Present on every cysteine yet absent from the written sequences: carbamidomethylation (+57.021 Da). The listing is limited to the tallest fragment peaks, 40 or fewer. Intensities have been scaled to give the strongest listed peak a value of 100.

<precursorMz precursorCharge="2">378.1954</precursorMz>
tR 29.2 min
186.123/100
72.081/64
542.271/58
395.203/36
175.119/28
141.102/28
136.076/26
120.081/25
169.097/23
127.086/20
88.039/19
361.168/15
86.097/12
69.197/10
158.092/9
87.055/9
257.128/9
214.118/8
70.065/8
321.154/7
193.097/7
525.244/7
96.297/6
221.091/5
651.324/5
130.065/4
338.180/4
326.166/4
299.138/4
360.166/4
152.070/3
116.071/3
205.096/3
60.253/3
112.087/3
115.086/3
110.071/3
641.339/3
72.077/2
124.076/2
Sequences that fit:
#1 VGGGFYR: about even
Measured neutral mass: 754.376 Da
Fragment ions:
186.123  a3
72.081  imm. V
542.271  y4
175.119  y1
136.076  imm. Y
120.081  imm. F
158.092  y1-NH3
214.118  b3
321.154  y2-NH3
525.244  y4-NH3
338.180  y2
205.096  internal GF
112.087  imm. R-NH3

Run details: In terms of species, the sample is from Escherichia coli. Proteolysis was carried out with trypsin. Acquisition: HCD on Q Exactive.